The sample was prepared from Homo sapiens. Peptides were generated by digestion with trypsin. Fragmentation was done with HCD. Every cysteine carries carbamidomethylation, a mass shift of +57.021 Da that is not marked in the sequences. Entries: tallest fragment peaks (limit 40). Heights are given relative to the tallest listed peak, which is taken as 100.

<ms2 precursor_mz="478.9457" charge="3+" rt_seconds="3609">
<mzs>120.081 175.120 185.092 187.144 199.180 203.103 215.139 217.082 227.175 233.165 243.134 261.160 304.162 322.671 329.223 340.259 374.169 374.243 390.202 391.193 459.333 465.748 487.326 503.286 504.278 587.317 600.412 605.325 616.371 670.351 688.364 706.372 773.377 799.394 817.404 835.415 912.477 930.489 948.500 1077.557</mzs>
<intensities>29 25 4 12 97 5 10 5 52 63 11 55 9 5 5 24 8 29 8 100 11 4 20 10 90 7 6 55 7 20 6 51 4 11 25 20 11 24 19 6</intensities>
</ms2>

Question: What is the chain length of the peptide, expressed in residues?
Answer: The peptide has 12 residues.

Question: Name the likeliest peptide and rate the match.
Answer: LILFLETTLSER
How sure: secure

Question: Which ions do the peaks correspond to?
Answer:
- F immonium, 120.081
- y1, 175.120
- internal TT-18, 185.092
- internal TL-28, 187.144
- a2, 199.180
- internal TT, 203.103
- internal TL, 215.139
- internal SE, 217.082
- b2, 227.175
- internal LF-28, 233.165
- internal LE, 243.134
- internal LF, 261.160
- y2, 304.162
- b3, 340.259
- y3-17, 374.169
- internal ILF, 374.243
- internal FLE, 390.202
- y3, 391.193
- a4, 459.333
- y8-18(2+), 465.748
- b4, 487.326
- internal LFLE, 503.286
- y4, 504.278
- y5-18, 587.317
- b5, 600.412
- y5, 605.325
- y6-18, 688.364
- y6, 706.372
- y7-18, 817.404
- y7, 835.415
- y8-18, 930.489
- y8, 948.500
- y9-18, 1077.557